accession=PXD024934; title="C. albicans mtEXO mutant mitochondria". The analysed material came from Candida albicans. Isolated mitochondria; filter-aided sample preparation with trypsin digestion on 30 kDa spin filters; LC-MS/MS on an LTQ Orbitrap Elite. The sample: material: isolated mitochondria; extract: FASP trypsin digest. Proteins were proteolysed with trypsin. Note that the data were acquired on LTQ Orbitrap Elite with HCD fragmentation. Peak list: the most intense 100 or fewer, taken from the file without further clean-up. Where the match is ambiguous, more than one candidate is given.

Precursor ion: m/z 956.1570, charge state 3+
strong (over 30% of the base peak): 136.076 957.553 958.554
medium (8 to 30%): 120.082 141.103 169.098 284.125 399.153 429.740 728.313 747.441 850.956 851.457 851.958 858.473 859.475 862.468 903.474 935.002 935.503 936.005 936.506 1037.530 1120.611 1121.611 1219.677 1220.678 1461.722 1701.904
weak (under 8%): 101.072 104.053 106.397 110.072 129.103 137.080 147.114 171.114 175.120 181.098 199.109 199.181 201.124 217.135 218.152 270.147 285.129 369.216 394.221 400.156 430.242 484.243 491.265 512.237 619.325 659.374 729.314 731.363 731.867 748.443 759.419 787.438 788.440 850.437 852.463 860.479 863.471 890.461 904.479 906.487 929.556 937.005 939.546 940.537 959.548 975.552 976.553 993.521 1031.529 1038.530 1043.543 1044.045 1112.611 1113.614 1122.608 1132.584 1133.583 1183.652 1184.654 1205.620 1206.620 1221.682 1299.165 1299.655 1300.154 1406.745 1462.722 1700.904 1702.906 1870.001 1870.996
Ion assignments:
y1 +K	147.114
y2 +A	218.152
y4 +SW	491.265
y5 +Q	619.325
y8 +GNI	903.474
y9 +Q	1031.529
y10 +T	1132.584
y13 +PTM	1461.722
y13^2+	731.363
b8	906.487
b9 +M	1037.530
b11 +PA	1205.620
y1-H2O	129.103
y2-NH3	201.124
a2	217.135
int. PALS	369.216
immonium Q	101.072
immonium M	104.053
immonium H	110.072
immonium F	120.082
y13^2+ 13C	731.867
y8 13C	904.479
b9 13C	1038.530
y10 13C	1133.583
b11 13C	1206.620
y13 13C	1462.722
Rank 1: FPPHTVINMPALSPTMTQGNIQSWAK (99%)
Mods: none; Elemental formula: C129H200N34O36S2; Monoisotopic mass: 2865.4306 Da; Precursor mass error: +6.5 ppm; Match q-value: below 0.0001; Protein: Acetyltransferase component of pyruvate dehydrogenase complex (LAT1, Q5AGX8); Protein positions: 41-66; Protein's organism: Candida albicans; Precursor neutral mass: 2865.449 Da